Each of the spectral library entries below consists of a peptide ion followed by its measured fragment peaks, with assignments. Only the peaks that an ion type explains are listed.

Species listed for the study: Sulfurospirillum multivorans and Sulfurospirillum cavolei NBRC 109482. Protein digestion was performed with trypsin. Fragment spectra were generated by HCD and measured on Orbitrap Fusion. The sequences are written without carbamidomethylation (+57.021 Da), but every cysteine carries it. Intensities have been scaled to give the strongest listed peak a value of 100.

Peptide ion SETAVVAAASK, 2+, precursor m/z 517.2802
129.102 (19) "y1-H2O"
130.086 (5) "y1-NH3"
145.097 (17) "int. TA-CO"
147.113 (14) "y1"
155.082 (7) "int. TA-H2O"
171.113 (4) "int. AV"
173.092 (25) "int. TA"
189.087 (95) "a2"
199.071 (4) "b2-H2O"
199.144 (3) "int. VV"
216.134 (4) "y2-H2O"
217.082 (100) "b2"
234.145 (20) "y2"
242.150 (6) "int. VAA"
254.150 (5) "int. TAV-H2O"
270.181 (5) "int. AVV"
272.161 (12) "int. TAV"
300.119 (31) "b3-H2O"
305.182 (20) "y3"
313.187 (7) "int. VAAA"
318.130 (24) "b3"
323.200 (3) "y7^2"
341.218 (6) "int. AVVA"
371.156 (32) "b4-H2O"
371.229 (4) "int. TAVV"
376.219 (26) "y4"
389.167 (12) "b4"
400.237 (12) "y9-H2O^2"
447.257 (53) "y5"
470.225 (8) "b5-H2O"
488.235 (4) "b5"
508.275 (11) "parent-H2O^2"
528.314 (3) "y6-H2O"
546.325 (95) "y6"
645.394 (87) "y7"
716.431 (60) "y8"
799.469 (5) "y9-H2O"
817.479 (99) "y9"
928.513 (3) "y10-H2O"
Conf.: 99%

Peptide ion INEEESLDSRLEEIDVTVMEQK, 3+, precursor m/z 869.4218
129.102 (82) "y1-H2O"
130.086 (23) "y1-NH3"
147.113 (68) "y1"
200.139 (33) "a2"
211.108 (35) "b2-NH3"
228.134 (100) "b2"
258.145 (28) "y2-NH3"
275.171 (36) "y2"
332.163 (46) "int. TVM"
339.166 (36) "b3-H2O"
340.150 (22) "b3-NH3"
357.177 (44) "b3"
373.135 (21) "int. NEE"
386.203 (28) "y3-H2O"
404.214 (24) "y3"
429.234 (20) "int. IDVT"
535.255 (55) "y4"
634.325 (23) "y5"
735.372 (50) "y6"
834.441 (34) "y7"
838.930 (63) "y14^2"
896.444 (46) "y15^2"
949.467 (42) "y8"
952.989 (27) "y16^2"
996.501 (89) "y17^2"
1061.023 (72) "y18^2"
1125.545 (83) "y19^2"
1181.062 (31) "y20-H2O^2"
1190.066 (92) "y20^2"
1247.089 (54) "y21^2"
Conf.: 99%

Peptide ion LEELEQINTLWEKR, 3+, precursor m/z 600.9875
175.119 (29) "y1"
215.139 (100) "a2"
225.123 (9) "b2-H2O"
228.134 (7) "int. IN"
240.098 (10) "int. EQ-H2O"
241.082 (6) "int. EE-H2O"
243.134 (74) "b2"
258.108 (15) "int. EQ"
258.145 (7) "int. EK"
259.092 (11) "int. EE"
303.214 (22) "y2"
354.166 (15) "b3-H2O"
371.193 (13) "int. LEQ"
372.177 (21) "b3"
432.257 (14) "y3"
500.235 (7) "int. ELEQ"
530.301 (6) "y8^2"
585.325 (9) "y9-H2O^2"
585.818 (12) "y9-NH3^2"
594.331 (11) "y9^2"
618.336 (38) "y4"
649.847 (12) "y10-H2O^2"
658.853 (20) "y10^2"
715.395 (18) "y11^2"
731.421 (19) "y5"
770.911 (10) "y12-H2O^2"
771.412 (13) "y12-H2O^2+i"
779.916 (23) "y12^2"
832.469 (21) "y6"
835.437 (6) "y13-H2O^2"
844.437 (14) "y13^2"
929.487 (9) "y7-NH3"
946.512 (59) "y7"
1059.596 (25) "y8"
1187.655 (13) "y9"
1316.697 (8) "y10"
Conf.: 99%

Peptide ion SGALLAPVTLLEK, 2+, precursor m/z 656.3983
129.102 (5) "y1-H2O"
130.086 (2) "y1-NH3"
145.061 (13) "b2"
147.113 (4) "y1"
157.134 (4) "int. AL-CO"
169.134 (2) "int. PV-CO"
173.129 (2) "int. VT-CO"
185.129 (7) "int. AL"
197.129 (3) "int. PV"
198.088 (2) "b3-H2O"
199.181 (6) "int. LL-CO"
201.124 (2) "int. VT"
215.139 (2) "int. TL"
216.098 (71) "b3"
227.176 (7) "int. LL"
242.150 (5) "int. GAL"
258.145 (4) "y2-H2O"
268.166 (2) "int. APV"
276.156 (2) "y2"
280.166 (4) "int. PVT-H2O"
298.176 (6) "int. PVT"
298.213 (4) "int. ALL"
301.187 (22) "a4"
311.172 (9) "b4-H2O"
328.223 (2) "int. TLL"
329.182 (45) "b4"
355.234 (2) "int. GALL"
369.214 (2) "int. APVT"
369.250 (3) "int. ALLA"
389.240 (8) "y3"
400.250 (6) "y7^2"
411.261 (10) "int. PVTL"
414.272 (12) "a5"
424.256 (9) "b5-H2O"
435.769 (2) "y8^2"
442.267 (15) "b5"
457.266 (2) "int. TLLE"
485.309 (7) "a6"
495.293 (8) "b6-H2O"
502.325 (6) "y4"
513.304 (7) "b6"
524.345 (9) "int. PVTLL"
603.373 (13) "y5"
653.388 (8) "int. PVTLLE"
702.441 (3) "y6"
781.484 (2) "y7-H2O"
799.494 (100) "y7"
852.522 (3) "y8-H2O"
870.531 (88) "y8"
983.615 (52) "y9"
1096.699 (7) "y10"
Conf.: 99%